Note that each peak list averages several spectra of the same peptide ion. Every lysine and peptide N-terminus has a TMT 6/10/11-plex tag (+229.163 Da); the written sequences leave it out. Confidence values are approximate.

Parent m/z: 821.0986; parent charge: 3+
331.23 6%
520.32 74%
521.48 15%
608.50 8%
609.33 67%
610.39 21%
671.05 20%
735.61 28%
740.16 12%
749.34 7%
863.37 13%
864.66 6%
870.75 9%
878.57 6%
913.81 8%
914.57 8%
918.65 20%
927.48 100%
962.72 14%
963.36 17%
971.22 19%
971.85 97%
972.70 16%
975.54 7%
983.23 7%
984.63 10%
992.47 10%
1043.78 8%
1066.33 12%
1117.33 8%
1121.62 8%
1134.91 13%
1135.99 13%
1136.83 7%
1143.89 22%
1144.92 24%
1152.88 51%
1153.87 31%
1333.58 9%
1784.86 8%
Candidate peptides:
1. TYDLNFKEENNDGSK, probability 99%
Modified residues: only the fixed ones
Molecular formula: C99[13C]12H172N23[15N]3O36
Calculated monoisotopic mass: 2460.2741 Da
Explained intensity: 64%
Residues the ladder does not order: N5-F6, G13-S14
Peak assignments:
331.23 6% "b1"
520.32 74% "y3"
521.48 15% "y3+i"
608.50 8% "unknown"
609.33 67% "b3"
610.39 21% "b3+i"
671.05 20% "b7^2"
735.61 28% "b8^2"
740.16 12% "y9^2"
749.34 7% "y5"
863.37 13% "y6"
864.66 6% "unknown"
870.75 9% "y11^2"
878.57 6% "unknown"
913.81 8% "b11^2"
914.57 8% "unknown"
918.65 20% "unknown"
927.48 100% "y12^2"
962.72 14% "b12-H2O^2"
963.36 17% "unknown"
971.22 19% "unknown"
971.85 97% "b12^2"
972.70 16% "unknown"
975.54 7% "unknown"
983.23 7% "unknown"
984.63 10% "y13^2"
992.47 10% "y7"
1043.78 8% "b14^2"
1066.33 12% "y14^2"
1117.33 8% "unknown"
1121.62 8% "y8"
1134.91 13% "unknown"
1135.99 13% "unknown"
1136.83 7% "unknown"
1143.89 22% "unknown"
1144.92 24% "unknown"
1152.88 51% "unknown"
1153.87 31% "unknown"
1333.58 9% "unknown"
1784.86 8% "unknown"

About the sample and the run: The sample was taken from Zea mays. Fragmentation by CID. MS2 resolution: low (0.5 m/z tolerance).